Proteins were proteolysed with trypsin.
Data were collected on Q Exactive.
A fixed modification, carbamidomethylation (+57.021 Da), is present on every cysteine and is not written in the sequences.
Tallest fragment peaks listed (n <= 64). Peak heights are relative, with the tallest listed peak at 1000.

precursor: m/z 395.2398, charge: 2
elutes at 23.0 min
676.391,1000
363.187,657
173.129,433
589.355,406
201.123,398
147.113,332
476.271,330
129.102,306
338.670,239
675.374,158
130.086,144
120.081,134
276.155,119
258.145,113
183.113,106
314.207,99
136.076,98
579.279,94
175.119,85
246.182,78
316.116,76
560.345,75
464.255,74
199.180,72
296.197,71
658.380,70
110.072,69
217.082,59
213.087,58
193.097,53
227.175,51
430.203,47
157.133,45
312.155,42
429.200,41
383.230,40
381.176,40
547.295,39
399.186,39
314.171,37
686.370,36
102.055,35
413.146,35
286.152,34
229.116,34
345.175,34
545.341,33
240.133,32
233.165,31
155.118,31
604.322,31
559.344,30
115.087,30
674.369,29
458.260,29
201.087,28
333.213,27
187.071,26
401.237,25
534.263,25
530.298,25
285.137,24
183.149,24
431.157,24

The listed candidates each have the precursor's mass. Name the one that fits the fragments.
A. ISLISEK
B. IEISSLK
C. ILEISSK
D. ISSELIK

Selected: A, ISLISEK.

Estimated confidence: confident, 98%
Identified fragments:
676.391 y6
363.187 y3
173.129 a2
589.355 y5
201.123 b2
147.113 y1
476.271 y4
129.102 y1-H2O
130.086 y1-NH3
276.155 y2
258.145 y2-H2O
183.113 b2-H2O
314.207 b3
199.180 internal LI-CO
296.197 b3-H2O
658.380 y6-H2O
217.082 internal SE
227.175 internal LI
102.055 Imm-E
345.175 y3-H2O
458.260 y4-H2O
401.237 internal SLIS